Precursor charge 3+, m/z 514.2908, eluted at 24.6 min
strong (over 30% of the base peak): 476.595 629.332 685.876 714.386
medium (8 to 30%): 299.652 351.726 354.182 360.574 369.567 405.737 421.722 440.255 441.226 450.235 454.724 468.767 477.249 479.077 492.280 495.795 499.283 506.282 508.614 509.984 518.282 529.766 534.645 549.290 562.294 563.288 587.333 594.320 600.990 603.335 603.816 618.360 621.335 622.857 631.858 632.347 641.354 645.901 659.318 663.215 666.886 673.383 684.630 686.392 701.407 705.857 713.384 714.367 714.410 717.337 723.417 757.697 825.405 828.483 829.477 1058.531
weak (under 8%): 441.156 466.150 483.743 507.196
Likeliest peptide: IGLAKDDQLKVHGF
Est. probability: 90%
PTMs: none
Formula: C70H113N19O20
Calculated monoisotopic mass: 1539.8409 Da
Precursor mass error: +6.3 ppm
Share of listed intensity explained: 39%
Cleavages seen: 6 of 13
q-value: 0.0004
Stretches of unproven order: A4-K5, Q8-L9, K10-F14
Fragment assignments:
441.226  y4-H2O
468.767  b9-H2O++
476.595  y13+++
508.614  precursor-NH3+++
529.766  y9++
587.333  y5
629.332  y11++
685.876  y12++
713.384  b7
714.386  y13++
828.483  y7
1058.531  y9

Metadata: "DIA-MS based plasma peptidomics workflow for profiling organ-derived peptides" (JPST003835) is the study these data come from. The sample material stems from Mus musculus. The study builds a DIA-MS peptidomics workflow for mouse plasma, using organ-derived peptides to make empirical spectral libraries. Peptide extracts from plasma and eleven organs were acquired by DDA and DIA, used to build libraries, and then applied to plasma DIA data. The sample: material: liver; extract: endogenous peptide extract. Sample preparation did not include digestion with a protease. Acquisition instrument: timsTOF HT.